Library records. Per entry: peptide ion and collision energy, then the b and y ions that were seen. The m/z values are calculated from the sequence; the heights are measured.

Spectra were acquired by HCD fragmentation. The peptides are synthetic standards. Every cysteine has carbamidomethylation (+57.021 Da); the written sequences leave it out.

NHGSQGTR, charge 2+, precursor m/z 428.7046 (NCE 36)
175.119 0.180 [y1]
252.109 0.270 [b2]
276.167 0.020 [y2]
309.131 0.020 [b3]
333.188 0.070 [y3]
371.683 0.210 [y7²⁺]
461.247 0.070 [y4]
548.279 0.190 [y5]
605.300 1.000 [y6]

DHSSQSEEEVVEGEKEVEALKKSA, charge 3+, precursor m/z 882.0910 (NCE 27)
177.087 0.020 [y2]
253.093 1.000 [b2]
305.182 0.320 [y3]
340.125 0.210 [b3]
427.157 0.060 [b4]
433.277 0.120 [y4]
515.191 0.040 [b9²⁺]
546.361 0.030 [y5]
551.827 0.040 [y10²⁺]
555.216 0.090 [b5]
564.726 0.030 [b10²⁺]
614.260 0.020 [b11²⁺]
617.398 0.050 [y6]
642.248 0.030 [b6]
644.859 0.070 [y12²⁺]
709.380 0.040 [y13²⁺]
746.441 0.030 [y7]
758.914 0.060 [y14²⁺]
771.290 0.030 [b7]
845.509 0.070 [y8]
900.382 0.130 [b16²⁺]
937.491 0.060 [y17²⁺]
949.916 0.030 [b17²⁺]
974.552 0.050 [y9]
1002.013 0.030 [y18²⁺]
1014.437 0.040 [b18²⁺]
1029.376 0.090 [b9]
1045.529 0.140 [y19²⁺]
1049.956 0.080 [b19²⁺]
1106.498 0.100 [b20²⁺]
1109.558 0.100 [y20²⁺]
1128.444 0.090 [b10]
1153.074 0.210 [y21²⁺]
1170.546 0.090 [b21²⁺]
1196.590 0.440 [y22²⁺]
1227.512 0.050 [b11]
1288.711 0.040 [y12]

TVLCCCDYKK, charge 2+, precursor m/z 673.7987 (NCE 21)
147.113 0.080 [y1]
201.123 0.370 [b2]
275.208 0.040 [y2]
314.207 0.090 [b3]
438.271 0.070 [y3]
474.238 0.030 [b4]
517.199 0.100 [y7²⁺]
553.298 0.020 [y4]
573.741 1.000 [y8²⁺]
623.275 0.060 [y9²⁺]
713.329 0.040 [y5]
873.359 0.120 [y6]
909.326 0.050 [b7]
1033.390 0.300 [y7]
1072.390 0.040 [b8]
1146.474 0.410 [y8]
1200.485 0.040 [b9]